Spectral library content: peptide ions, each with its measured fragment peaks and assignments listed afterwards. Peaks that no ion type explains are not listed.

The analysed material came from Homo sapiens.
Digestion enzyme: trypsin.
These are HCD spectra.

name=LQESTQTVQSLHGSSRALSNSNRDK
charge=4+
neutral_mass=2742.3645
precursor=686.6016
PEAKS
mz=101.07 | I=1028 | ion=Q immonium
mz=110.07 | I=972 | ion=H immonium
mz=129.10 | I=1396 | ion=y1-H2O+
mz=147.11 | I=1330 | ion=y1+
mz=201.12 | I=1002 | ion=int. TV
mz=212.10 | I=1012 | ion=int. TQ-H2O
mz=225.12 | I=4242 | ion=b2-NH3+
mz=230.11 | I=1855 | ion=int. TQ
mz=242.15 | I=9425 | ion=b2+
mz=262.14 | I=574 | ion=y2+
mz=371.19 | I=1425 | ion=b3+
mz=510.26 | I=1408 | ion=y14+++
mz=576.96 | I=1151 | ion=y16+++
mz=652.67 | I=552 | ion=y18+++
mz=696.35 | I=4822 | ion=y13++
mz=729.04 | I=2245 | ion=y20+++
mz=762.73 | I=3201 | ion=y21+++
mz=764.89 | I=5125 | ion=y14++
mz=791.74 | I=4077 | ion=y22+++
mz=821.42 | I=1078 | ion=y15++
mz=821.92 | I=1440 | ion=y15++ M+1
mz=834.75 | I=10000 | ion=y23+++
mz=864.94 | I=6317 | ion=y16++
mz=919.96 | I=904 | ion=y17-H2O++
mz=920.45 | I=1429 | ion=y17-NH3++
mz=928.97 | I=6573 | ion=y17++
mz=969.98 | I=922 | ion=y18-NH3++
mz=978.50 | I=3497 | ion=y18++
mz=1020.50 | I=1040 | ion=y19-NH3++
mz=1029.03 | I=6408 | ion=y19++
mz=1093.05 | I=929 | ion=y20++
Confidence: secure, 99%

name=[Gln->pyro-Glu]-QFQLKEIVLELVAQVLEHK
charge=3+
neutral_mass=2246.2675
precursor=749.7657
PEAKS
mz=110.07 | I=826 | ion=H immonium
mz=129.10 | I=867 | ion=y1-H2O+
mz=147.11 | I=447 | ion=y1+
mz=185.16 | I=1177 | ion=int. IV-CO
mz=200.10 | I=878 | ion=int. AQ
mz=213.16 | I=381 | ion=int. IV
mz=215.14 | I=812 | ion=int. EI-CO
mz=243.13 | I=2576 | ion=int. EI
mz=249.10 | I=329 | ion=int. EH-H2O
mz=259.11 | I=302 | ion=b2+
mz=266.16 | I=1177 | ion=y2-H2O+
mz=267.11 | I=365 | ion=int. EH
mz=284.17 | I=2771 | ion=y2+
mz=299.17 | I=881 | ion=int. VAQ
mz=342.20 | I=1080 | ion=int. EIV
mz=368.71 | I=427 | ion=y6-NH3++
mz=387.17 | I=3628 | ion=b3+
mz=395.21 | I=1276 | ion=y3-H2O+
mz=412.73 | I=1205 | ion=y7++
mz=413.21 | I=1281 | ion=y3+
mz=462.27 | I=1051 | ion=y8++
mz=470.30 | I=1022 | ion=int. KEIV
mz=485.27 | I=1364 | ion=b8++
mz=500.25 | I=967 | ion=b4+
mz=518.81 | I=1028 | ion=y9++
mz=526.30 | I=2646 | ion=y4+
mz=541.82 | I=1809 | ion=b9++
mz=606.34 | I=1592 | ion=b10++
mz=625.37 | I=2245 | ion=y5+
mz=639.87 | I=352 | ion=y11++
mz=662.88 | I=340 | ion=b11++
mz=735.42 | I=718 | ion=y6-H2O+
mz=736.40 | I=1710 | ion=y6-NH3+
mz=739.38 | I=328 | ion=b6-H2O+
mz=753.43 | I=2482 | ion=y6+
mz=757.39 | I=1810 | ion=b6+
mz=806.45 | I=337 | ion=y7-H2O+
mz=807.44 | I=290 | ion=y7-NH3+
mz=824.46 | I=10000 | ion=y7+
mz=870.47 | I=3694 | ion=b7+
mz=874.53 | I=395 | ion=y15++
mz=905.53 | I=420 | ion=y8-H2O+
mz=923.53 | I=4204 | ion=y8+
mz=941.55 | I=377 | ion=a8+
mz=969.54 | I=6240 | ion=b8+
mz=1036.62 | I=1885 | ion=y9+
mz=1082.63 | I=2544 | ion=b9+
mz=1211.67 | I=5288 | ion=b10+
mz=1278.76 | I=692 | ion=y11+
mz=1324.75 | I=1224 | ion=b11+
Confidence: secure, 99%

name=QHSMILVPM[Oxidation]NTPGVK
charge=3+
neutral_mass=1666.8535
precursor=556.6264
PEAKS
mz=110.07 | I=1277 | ion=H immonium
mz=129.10 | I=3237 | ion=y1-H2O+
mz=130.09 | I=2118 | ion=y1-NH3+
mz=147.11 | I=3567 | ion=y1+
mz=155.08 | I=953 | ion=int. PG
mz=157.10 | I=699 | ion=int. GV
mz=169.13 | I=2123 | ion=int. VP-CO
mz=171.11 | I=1781 | ion=int. TP-CO
mz=181.10 | I=840 | ion=int. TP-H2O
mz=197.13 | I=1107 | ion=int. VP
mz=199.11 | I=2346 | ion=int. TP
mz=245.10 | I=1351 | ion=int. PM[Oxidation]
mz=248.12 | I=989 | ion=b2-H2O+
mz=249.10 | I=1281 | ion=b2-NH3+
mz=266.12 | I=1100 | ion=b2+
mz=335.15 | I=491 | ion=b3-H2O+
mz=336.13 | I=922 | ion=b3-NH3+
mz=353.15 | I=601 | ion=b3+
mz=398.22 | I=2450 | ion=y8-CH4SO++
mz=400.26 | I=3491 | ion=y4+
mz=430.22 | I=10000 | ion=y8++
mz=460.18 | I=872 | ion=int. PM[Oxidation]NT
mz=466.19 | I=810 | ion=b4-H2O+
mz=467.17 | I=1575 | ion=b4-NH3+
mz=484.20 | I=717 | ion=b4+
mz=579.27 | I=1763 | ion=b5-H2O+
mz=580.26 | I=2108 | ion=b5-NH3+
mz=597.28 | I=3506 | ion=b5+
mz=615.35 | I=1313 | ion=y6+
mz=692.35 | I=1586 | ion=b6-H2O+
mz=698.38 | I=1083 | ion=y7-CH4SO+
mz=710.37 | I=3643 | ion=b6+
mz=762.39 | I=960 | ion=y7+
mz=795.44 | I=4270 | ion=y8-CH4SO+
mz=809.43 | I=668 | ion=b7+
mz=859.43 | I=4272 | ion=y8+
Confidence: secure, 99%

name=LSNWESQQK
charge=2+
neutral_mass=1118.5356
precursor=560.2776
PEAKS
mz=101.07 | I=1277 | ion=Q immonium
mz=102.06 | I=533 | ion=E immonium
mz=129.10 | I=3062 | ion=y1-H2O+
mz=130.09 | I=644 | ion=y1-NH3+
mz=147.11 | I=2556 | ion=y1+
mz=159.09 | I=2316 | ion=W immonium
mz=173.13 | I=5400 | ion=a2+
mz=201.12 | I=4670 | ion=b2+
mz=202.08 | I=1471 | ion=int. SN
mz=257.16 | I=698 | ion=y2-H2O+
mz=258.15 | I=1736 | ion=y2-NH3+
mz=273.14 | I=2505 | ion=int. NW-CO
mz=275.17 | I=1879 | ion=y2+
mz=297.16 | I=1445 | ion=b3-H2O+
mz=301.13 | I=1205 | ion=int. NW
mz=315.17 | I=1786 | ion=b3+
mz=344.16 | I=538 | ion=int. SQQ
mz=385.22 | I=1151 | ion=y3-H2O+
mz=394.69 | I=505 | ion=y6-NH3++
mz=460.22 | I=501 | ion=y7++
mz=490.26 | I=9414 | ion=y4+
mz=495.22 | I=1127 | ion=y8-NH3++
mz=551.76 | I=1527 | ion=precursor-NH3++
mz=601.29 | I=1869 | ion=y5-H2O+
mz=619.31 | I=10000 | ion=y5+
mz=805.39 | I=8877 | ion=y6+
mz=902.40 | I=1946 | ion=y7-NH3+
mz=919.43 | I=7529 | ion=y7+
mz=989.44 | I=3513 | ion=y8-NH3+
mz=1006.47 | I=8032 | ion=y8+
Confidence: secure, 99%